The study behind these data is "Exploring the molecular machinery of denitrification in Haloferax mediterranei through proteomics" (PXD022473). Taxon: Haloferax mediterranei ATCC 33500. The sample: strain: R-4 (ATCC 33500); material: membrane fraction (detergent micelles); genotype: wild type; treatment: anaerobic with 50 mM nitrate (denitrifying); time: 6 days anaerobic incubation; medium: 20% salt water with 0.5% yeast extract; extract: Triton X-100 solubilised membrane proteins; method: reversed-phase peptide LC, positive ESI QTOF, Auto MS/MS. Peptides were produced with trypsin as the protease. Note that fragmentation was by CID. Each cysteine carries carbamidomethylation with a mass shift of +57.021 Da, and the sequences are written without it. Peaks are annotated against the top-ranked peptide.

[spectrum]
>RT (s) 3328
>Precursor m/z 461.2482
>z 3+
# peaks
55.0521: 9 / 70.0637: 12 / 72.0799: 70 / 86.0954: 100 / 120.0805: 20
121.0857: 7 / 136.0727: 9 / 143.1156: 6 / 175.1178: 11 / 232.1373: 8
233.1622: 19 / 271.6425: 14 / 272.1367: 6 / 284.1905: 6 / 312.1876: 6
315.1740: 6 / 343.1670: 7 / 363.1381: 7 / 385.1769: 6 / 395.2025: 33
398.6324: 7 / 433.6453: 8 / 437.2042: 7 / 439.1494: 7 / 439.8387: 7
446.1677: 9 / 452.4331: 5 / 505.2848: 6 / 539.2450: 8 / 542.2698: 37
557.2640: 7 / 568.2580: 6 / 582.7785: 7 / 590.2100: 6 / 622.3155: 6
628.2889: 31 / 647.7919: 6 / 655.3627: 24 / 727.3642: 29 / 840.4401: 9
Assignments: 175.1178 y1, 232.1373 y2, 395.2025 y3, 542.2698 y4, 271.6425 y4 2+, 655.3627 y5, 557.2640 b5, 628.2889 b6, 727.3642 b7, 840.4401 b8, 539.2450 b5-H2O, 70.0637 immonium P, 72.0799 immonium V, 86.0954 immonium L/I, 120.0805 immonium F
ID: DKPTDAVLFYGR
ID confidence: 90%
Formula: C63H96N16O19; Precursor mass error: +13.7 ppm; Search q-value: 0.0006; Observed mass: 1380.723 Da; Order not shown by the fragments: D1-D5